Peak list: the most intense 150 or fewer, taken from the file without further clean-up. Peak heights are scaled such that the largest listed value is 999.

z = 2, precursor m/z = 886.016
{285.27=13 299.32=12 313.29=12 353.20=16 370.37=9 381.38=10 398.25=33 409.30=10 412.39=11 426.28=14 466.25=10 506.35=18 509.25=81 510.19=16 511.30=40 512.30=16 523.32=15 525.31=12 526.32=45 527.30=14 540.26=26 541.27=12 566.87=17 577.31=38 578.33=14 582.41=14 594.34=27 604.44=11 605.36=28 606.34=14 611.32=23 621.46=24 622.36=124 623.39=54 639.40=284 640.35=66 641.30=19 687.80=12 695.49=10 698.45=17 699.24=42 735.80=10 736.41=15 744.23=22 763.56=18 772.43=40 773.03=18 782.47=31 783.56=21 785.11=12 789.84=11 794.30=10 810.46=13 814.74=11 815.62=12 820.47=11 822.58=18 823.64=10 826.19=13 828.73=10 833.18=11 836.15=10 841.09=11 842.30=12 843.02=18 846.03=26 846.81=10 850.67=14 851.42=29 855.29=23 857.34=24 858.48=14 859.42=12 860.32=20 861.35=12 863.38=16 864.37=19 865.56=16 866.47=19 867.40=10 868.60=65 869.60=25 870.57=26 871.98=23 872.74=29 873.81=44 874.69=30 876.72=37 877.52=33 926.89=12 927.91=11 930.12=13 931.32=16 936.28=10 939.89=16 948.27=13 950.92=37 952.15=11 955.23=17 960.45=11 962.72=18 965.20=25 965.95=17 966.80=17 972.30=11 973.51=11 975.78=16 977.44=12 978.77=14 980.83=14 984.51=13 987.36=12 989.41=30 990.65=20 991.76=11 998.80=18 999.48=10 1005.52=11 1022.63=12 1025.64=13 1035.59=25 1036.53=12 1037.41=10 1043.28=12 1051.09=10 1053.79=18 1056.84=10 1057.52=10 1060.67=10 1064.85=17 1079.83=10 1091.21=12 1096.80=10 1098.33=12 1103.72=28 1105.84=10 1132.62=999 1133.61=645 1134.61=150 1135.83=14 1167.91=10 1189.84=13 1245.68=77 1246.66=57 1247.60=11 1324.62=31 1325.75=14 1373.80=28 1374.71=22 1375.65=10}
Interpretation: VNALQIPPGVSIFFIR
Certainty: high, 90%
Other candidates: nothing close
Modifications: none; Chemical formula: C85H135N21O20; Calculated monoisotopic mass: 1770.0192 Da; Explained intensity: 52%; Bonds covered: 5 of 15; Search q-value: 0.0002
Peak assignments:
  398.25 b4
  509.25 b5-NH3
  510.19 b5-NH3 iso1
  526.32 b5
  527.30 b5 iso1
  611.32 a6
  621.46 b6-H2O
  622.36 b6-NH3
  639.40 b6
  640.35 b6 iso1
  782.47 y6
  1035.59 y9
  1036.53 y9 iso1
  1132.62 y10
  1133.61 y10 iso1
  1245.68 y11
  1246.66 y11 iso1
  1373.80 y12
  1374.71 y12 iso1

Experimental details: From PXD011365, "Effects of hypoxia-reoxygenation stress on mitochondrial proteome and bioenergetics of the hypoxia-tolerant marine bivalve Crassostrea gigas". Sample source (organism): Magallana gigas. Sample conditions: material: gill mitochondria; extract: phosphoprotein-enriched mitochondrial proteins. Cleaved with trypsin. Fragment tolerance: 0.5 m/z.